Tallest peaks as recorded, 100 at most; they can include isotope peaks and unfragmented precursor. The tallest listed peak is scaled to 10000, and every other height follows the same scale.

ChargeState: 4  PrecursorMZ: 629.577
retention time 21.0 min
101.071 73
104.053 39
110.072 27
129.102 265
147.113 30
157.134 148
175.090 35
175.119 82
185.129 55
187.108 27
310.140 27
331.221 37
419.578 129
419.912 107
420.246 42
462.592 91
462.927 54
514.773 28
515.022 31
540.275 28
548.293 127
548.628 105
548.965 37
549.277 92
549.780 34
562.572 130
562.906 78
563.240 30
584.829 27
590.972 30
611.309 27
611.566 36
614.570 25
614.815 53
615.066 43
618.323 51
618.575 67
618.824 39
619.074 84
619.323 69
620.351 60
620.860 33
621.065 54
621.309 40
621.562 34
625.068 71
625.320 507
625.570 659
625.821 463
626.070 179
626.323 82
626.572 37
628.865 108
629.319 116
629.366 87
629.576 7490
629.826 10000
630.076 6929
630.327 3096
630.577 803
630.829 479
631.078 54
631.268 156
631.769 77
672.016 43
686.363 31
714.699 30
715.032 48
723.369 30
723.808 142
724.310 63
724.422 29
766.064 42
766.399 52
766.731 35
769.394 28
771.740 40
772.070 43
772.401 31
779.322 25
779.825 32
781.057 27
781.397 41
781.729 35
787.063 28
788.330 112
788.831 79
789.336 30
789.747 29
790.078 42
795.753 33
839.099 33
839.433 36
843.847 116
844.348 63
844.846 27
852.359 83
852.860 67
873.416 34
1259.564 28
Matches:
1. MAKERQEQEEARRKLEEQAR (prob. 98%)
Formula: C101H175N37O36S
Explained intensity: 86%
Precursor neutral mass: 2514.279 Da
Peak identities:
m/z 175.119: y1
m/z 419.578: y10+++
m/z 462.592: y11+++
m/z 548.293: y13+++
m/z 771.740: y18+++
m/z 1259.564: b10
m/z 590.972: b14+++
m/z 714.699: b17+++
m/z 781.057: b19+++
m/z 584.829: y9-NH3++
m/z 620.351: y10-NH3++
m/z 175.090: a2
m/z 625.068: precursor-H2O++++
m/z 625.320: precursor-NH3++++
m/z 629.576: precursor++++
m/z 839.099: precursor+++
m/z 101.071: immonium Q
m/z 104.053: immonium M
m/z 419.912: y10+++ iso1
m/z 420.246: y10+++ iso2
m/z 462.927: y11+++ iso1
m/z 548.628: y13+++ iso1
m/z 548.965: y13+++ iso2
m/z 625.570: precursor-NH3++++ iso1
m/z 625.821: precursor-NH3++++ iso2
m/z 626.070: precursor-NH3++++ iso3
m/z 629.826: precursor++++ iso1
m/z 630.076: precursor++++ iso2
m/z 630.327: precursor++++ iso3
m/z 715.032: b17+++ iso1
m/z 772.070: y18+++ iso1
m/z 772.401: y18+++ iso2
m/z 781.397: b19+++ iso1
m/z 781.729: b19+++ iso2
m/z 839.433: precursor+++ iso1

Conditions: The sample was sourced from Homo sapiens. Sample conditions: strain: K562; material: cytoplasmic fraction; extract: total protein; method: nanoLC-MS/MS Q Exactive Plus, data-dependent; fraction: unfractionated. Digestion was done with trypsin. Fragmentation = HCD.